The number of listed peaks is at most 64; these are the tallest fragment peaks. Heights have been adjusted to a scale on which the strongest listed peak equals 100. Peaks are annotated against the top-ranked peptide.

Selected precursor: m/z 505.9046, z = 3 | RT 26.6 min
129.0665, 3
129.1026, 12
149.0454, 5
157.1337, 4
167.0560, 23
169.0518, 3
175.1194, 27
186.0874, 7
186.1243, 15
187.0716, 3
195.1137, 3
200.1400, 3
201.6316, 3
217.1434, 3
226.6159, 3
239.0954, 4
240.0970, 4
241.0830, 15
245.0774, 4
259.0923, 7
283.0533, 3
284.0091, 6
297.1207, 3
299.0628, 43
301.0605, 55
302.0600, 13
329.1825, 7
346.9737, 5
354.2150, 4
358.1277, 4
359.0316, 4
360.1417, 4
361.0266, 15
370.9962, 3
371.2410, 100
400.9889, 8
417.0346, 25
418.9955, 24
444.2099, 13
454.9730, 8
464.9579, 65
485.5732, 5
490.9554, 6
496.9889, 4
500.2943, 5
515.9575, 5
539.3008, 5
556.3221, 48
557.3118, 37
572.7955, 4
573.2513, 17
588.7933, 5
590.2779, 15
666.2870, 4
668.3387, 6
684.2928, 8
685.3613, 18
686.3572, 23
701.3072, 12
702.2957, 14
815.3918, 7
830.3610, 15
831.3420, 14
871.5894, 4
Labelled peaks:
175.1194	y1 +R
371.2410	y3 +PV
186.1243	y3(2+)
815.3918	y7
200.1400	b2 +KA
329.1825	b3 +E
444.2099	b4 +D
573.2513	b5 +E
701.3072	b6 +Q
830.3610	b7 +E
354.2150	y3-NH3
668.3387	y6-H2O
Best match: KAEDEQEEGQ(+0.98)PVR
Probability correct: 70%
Alternative assignments: KAEDEQ(+0.98)EEGQPVR (30%)
The fragments leave the site open.
Protein match: Interleukin-1 receptor-associated kinase-like 2 (IRAK2, O43187) | Protein positions: 122-134 | Neutral mass: 1514.692 Da

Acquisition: Sampled organism(s): Homo sapiens. Digestion enzyme: trypsin. These are HCD spectra.